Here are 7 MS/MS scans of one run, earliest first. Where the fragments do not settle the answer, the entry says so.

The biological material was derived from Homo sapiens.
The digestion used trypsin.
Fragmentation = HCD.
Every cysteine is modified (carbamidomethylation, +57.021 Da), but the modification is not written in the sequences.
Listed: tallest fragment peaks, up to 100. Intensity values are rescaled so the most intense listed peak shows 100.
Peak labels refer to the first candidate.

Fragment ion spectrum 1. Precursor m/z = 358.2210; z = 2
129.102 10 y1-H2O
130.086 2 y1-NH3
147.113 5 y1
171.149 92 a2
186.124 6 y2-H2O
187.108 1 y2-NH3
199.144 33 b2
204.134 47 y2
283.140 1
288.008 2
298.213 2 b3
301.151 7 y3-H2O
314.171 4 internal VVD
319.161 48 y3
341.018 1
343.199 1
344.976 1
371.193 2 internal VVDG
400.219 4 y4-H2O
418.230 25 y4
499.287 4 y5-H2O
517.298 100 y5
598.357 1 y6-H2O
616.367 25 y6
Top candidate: VVVVDGK
Assignment confidence: almost certain
Source protein: Disintegrin and metalloproteinase domain-containing protein 17 (ADAM17, P78536)

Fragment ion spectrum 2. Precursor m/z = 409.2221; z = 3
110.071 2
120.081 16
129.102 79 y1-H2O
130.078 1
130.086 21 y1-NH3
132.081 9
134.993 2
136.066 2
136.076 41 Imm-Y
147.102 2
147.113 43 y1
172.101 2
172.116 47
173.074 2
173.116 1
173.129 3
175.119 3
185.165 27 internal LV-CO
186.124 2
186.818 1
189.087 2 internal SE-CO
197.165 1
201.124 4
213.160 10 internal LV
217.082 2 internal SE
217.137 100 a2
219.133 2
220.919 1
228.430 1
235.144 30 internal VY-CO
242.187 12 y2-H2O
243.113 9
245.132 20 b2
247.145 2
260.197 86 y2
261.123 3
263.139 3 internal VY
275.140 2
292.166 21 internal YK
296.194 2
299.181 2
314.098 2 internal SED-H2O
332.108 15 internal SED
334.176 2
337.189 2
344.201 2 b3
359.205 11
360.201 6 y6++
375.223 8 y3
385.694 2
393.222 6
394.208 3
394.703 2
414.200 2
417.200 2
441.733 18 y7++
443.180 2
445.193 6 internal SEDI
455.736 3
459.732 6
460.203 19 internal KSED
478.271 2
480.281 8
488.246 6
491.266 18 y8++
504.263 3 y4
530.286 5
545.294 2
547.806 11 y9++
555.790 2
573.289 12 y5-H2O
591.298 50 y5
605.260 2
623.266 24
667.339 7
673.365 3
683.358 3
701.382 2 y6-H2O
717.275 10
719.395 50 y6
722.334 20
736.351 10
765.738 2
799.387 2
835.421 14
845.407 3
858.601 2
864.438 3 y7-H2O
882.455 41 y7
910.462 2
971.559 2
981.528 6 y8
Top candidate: MLVYKSEDIK
Assignment confidence: almost certain
Source protein: Disintegrin and metalloproteinase domain-containing protein 17 (ADAM17, P78536)

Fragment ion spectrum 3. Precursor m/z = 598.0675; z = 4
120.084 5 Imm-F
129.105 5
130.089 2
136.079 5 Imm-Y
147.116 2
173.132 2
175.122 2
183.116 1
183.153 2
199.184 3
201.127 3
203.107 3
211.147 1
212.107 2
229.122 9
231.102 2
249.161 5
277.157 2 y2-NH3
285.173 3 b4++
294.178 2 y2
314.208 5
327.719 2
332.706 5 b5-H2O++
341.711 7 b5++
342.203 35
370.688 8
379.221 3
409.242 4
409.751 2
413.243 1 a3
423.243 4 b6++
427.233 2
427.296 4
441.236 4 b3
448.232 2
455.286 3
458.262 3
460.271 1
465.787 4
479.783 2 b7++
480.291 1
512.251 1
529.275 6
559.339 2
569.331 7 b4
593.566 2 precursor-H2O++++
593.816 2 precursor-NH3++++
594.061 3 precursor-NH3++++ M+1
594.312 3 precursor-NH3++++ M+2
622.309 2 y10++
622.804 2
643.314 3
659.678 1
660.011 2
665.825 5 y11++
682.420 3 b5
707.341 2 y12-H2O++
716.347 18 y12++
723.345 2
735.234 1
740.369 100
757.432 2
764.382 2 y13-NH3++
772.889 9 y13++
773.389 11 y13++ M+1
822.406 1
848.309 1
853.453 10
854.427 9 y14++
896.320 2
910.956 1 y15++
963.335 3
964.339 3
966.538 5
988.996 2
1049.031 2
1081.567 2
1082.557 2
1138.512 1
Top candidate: RHFKLYLTSSTERFSQNFK
Assignment confidence: highly likely
Source protein: Disintegrin and metalloproteinase domain-containing protein 17 (ADAM17, P78536)

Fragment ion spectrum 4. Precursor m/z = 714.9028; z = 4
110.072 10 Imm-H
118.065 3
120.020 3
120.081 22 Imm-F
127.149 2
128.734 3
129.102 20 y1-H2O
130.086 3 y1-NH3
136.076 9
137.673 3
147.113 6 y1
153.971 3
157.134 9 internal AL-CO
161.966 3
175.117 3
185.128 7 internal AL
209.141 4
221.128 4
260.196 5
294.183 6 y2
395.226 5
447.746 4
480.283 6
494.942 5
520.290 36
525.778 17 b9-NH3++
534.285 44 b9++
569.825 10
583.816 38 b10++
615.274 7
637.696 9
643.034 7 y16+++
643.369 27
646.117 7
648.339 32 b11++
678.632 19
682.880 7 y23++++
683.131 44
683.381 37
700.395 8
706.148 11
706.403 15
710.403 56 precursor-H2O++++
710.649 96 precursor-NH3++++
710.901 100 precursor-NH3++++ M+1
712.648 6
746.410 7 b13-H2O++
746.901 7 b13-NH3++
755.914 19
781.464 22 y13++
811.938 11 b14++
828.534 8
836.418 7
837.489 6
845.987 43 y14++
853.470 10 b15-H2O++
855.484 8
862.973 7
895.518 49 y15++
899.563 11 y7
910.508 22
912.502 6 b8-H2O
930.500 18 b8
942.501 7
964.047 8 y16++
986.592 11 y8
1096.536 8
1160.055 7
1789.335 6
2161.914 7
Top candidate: KRDLQTSTHVETLLTFSALKRHFK
Assignment confidence: highly likely
Source protein: Disintegrin and metalloproteinase domain-containing protein 17 (ADAM17, P78536)

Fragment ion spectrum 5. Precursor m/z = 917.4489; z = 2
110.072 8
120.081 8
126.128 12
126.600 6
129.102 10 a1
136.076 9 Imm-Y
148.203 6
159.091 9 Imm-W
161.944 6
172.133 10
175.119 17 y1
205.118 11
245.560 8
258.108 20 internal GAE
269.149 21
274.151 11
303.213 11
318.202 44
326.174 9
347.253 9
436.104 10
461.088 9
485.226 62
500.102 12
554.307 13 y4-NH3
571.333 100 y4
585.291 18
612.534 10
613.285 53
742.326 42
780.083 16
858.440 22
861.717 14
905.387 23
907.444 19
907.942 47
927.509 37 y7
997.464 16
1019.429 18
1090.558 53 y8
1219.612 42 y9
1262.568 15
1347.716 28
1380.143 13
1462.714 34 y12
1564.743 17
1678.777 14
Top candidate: [Carbamyl]-INTDGAEYNIEPLWR
Assignment confidence: highly likely
Source protein: Disintegrin and metalloproteinase domain-containing protein 17 (ADAM17, P78536)

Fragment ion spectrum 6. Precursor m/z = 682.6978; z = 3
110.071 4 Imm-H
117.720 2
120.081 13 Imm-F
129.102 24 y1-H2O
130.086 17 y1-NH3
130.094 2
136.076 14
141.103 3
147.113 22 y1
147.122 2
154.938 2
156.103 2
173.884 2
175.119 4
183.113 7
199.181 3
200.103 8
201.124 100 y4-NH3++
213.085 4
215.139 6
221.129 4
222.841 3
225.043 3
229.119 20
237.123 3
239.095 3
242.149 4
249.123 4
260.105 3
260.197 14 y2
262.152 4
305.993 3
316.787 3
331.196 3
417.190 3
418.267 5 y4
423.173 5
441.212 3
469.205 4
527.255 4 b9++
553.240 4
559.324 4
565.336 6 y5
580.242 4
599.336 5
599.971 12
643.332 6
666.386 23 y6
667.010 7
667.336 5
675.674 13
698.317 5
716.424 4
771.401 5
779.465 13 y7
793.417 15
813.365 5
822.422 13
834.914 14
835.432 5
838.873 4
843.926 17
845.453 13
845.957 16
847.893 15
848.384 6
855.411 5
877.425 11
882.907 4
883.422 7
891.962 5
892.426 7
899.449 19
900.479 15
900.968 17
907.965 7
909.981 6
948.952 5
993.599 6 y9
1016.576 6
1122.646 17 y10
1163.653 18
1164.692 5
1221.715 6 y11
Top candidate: [Acetyl]-DLQTSTHVETLLTFSALK
Assignment confidence: almost certain
Source protein: Disintegrin and metalloproteinase domain-containing protein 17 (ADAM17, P78536)

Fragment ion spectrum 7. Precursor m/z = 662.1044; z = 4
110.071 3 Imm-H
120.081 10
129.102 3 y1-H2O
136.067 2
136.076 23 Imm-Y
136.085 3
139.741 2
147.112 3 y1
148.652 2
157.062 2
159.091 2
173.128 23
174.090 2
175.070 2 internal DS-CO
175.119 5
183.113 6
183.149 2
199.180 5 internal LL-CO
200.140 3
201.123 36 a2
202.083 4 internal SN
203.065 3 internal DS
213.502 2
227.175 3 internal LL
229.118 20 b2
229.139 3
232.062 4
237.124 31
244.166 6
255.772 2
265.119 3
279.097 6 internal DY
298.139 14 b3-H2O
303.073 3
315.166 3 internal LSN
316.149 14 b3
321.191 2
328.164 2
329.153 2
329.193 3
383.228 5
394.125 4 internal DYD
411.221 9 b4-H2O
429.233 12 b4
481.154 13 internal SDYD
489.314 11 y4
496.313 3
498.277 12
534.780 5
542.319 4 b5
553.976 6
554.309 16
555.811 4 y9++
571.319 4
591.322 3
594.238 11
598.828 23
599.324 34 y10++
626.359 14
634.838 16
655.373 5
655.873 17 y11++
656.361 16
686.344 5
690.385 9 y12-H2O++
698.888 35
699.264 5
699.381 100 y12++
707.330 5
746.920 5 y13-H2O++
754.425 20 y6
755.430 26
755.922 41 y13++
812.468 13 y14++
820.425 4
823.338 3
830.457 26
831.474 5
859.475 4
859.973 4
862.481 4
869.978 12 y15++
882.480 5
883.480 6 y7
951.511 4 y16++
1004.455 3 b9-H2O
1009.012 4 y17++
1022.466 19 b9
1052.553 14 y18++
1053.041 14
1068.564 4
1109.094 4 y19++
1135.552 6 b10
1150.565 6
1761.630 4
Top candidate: LDSLLSDYDILSLSNIQ[Deamidated]QHSVRK
Assignment confidence: about even
Could also be: LDSLLSDYDILSLSNIQQ[Deamidated]HSVRK [less likely]; LDSLLSDYDILSLSN[Deamidated]IQQHSVRK [less likely]
Source protein: Disintegrin and metalloproteinase domain-containing protein 17 (ADAM17, P78536)